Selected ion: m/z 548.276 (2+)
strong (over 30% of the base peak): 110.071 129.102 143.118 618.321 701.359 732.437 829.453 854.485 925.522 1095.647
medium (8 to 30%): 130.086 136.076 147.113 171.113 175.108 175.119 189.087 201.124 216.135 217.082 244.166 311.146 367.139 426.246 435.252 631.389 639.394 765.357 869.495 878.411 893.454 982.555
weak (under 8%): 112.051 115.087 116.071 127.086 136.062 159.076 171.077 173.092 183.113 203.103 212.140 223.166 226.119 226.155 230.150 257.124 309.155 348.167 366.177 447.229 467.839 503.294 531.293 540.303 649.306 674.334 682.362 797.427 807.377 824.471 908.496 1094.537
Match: TTKM[+15.9949]SLNER (prob. 90%)
Mods: oxidation on M4; Chemical formula: C43H78N14O17S; Monoisotopic mass: 1094.5390 Da; Intensity explained: 22%; Protein: Chromatin target of PRMT1 protein (CHTOP, Q9Y3Y2); Residues: 14-22; Precursor neutral mass: 1094.537 Da; Stretches of unproven order: L6-E8
Peak labels:
mz,ion
175.108,a2
175.119,y1
203.103,b2
447.229,y7^2
531.293,y4
618.321,y5
701.359,y6-CH4SO
765.357,y6
829.453,y7-CH4SO
893.454,y7

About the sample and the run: Taxonomy: Homo sapiens. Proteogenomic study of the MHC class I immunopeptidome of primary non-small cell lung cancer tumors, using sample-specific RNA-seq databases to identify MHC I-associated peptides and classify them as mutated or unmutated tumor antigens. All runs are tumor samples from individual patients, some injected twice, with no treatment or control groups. Sample conditions: material: lung tumor tissue; clinical group: non-small cell lung carcinoma; extract: MHC class I immunoprecipitation (W6/32), eluted peptides. Protease: none. Data were collected on orbitrap.